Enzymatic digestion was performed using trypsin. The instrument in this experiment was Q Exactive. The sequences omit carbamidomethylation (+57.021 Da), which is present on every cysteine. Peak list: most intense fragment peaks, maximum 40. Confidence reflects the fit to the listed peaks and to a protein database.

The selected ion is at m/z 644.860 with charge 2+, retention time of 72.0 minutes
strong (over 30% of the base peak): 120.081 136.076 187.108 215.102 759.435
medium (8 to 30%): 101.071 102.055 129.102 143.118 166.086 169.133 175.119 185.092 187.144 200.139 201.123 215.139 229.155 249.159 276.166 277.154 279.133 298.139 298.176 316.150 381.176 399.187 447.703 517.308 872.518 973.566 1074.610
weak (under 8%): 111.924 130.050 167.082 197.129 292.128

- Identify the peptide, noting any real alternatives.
  DVTTLIEQITR - 99%

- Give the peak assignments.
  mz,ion
101.071,immonium Q
102.055,immonium E
175.119,y1+
187.108,a2+
187.144,TL-CO internal
197.129,TL-H2O internal
201.123,VT internal
215.102,b2+
215.139,TL internal
276.166,y2+
298.139,b3-H2O+
316.150,b3+
399.187,b4-H2O+
517.308,y4+
759.435,y6+
872.518,y7+
973.566,y8+
1074.610,y9+

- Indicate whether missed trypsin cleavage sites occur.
  No missed sites.

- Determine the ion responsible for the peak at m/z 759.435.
  You are looking at y6+ at m/z 759.435, which corresponds to the last 6 residues (IEQITR), charge 1+.